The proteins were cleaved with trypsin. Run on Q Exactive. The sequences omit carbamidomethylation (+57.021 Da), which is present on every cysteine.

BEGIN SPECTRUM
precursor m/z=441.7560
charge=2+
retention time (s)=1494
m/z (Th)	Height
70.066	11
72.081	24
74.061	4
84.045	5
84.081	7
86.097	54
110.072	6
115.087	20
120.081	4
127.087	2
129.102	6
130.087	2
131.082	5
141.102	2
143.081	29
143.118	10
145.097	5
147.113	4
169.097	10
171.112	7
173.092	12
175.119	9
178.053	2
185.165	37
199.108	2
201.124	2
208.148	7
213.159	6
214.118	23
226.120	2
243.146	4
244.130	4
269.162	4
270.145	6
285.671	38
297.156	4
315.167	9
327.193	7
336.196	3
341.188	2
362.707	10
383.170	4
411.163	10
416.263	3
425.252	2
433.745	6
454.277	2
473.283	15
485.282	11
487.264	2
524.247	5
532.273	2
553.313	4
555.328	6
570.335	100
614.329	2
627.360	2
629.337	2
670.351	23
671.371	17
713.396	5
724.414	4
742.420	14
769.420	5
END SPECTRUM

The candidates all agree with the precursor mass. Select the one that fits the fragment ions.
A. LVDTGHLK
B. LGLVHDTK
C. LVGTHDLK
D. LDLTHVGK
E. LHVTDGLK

Answer A: LVDTGHLK.

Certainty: confident
Interpreted peaks: 147.11: y(1) +K, 454.28: y(4) +GHL, 555.33: y(5) +T, 670.35: y(6) +D, 769.42: y(7) +V, 213.16: b(2) +LV, 129.10: y(1)-H2O, 130.09: y(1)-NH3, 269.16: y(5)-H2O²⁺, 185.17: a(2), 411.16: int(DTGH), 72.08: immonium V, 74.06: immonium T, 84.08: immonium K-NH3, 86.10: immonium L/I, 110.07: immonium H
Apparently also in the isolation window: AAATPGGIAR [z=2] - 143.08: b(2), 175.12: y(1), 214.12: b(3), 315.17: b(4), 416.26: y(4), 473.28: y(5), 570.34: y(6), 742.42: y(8)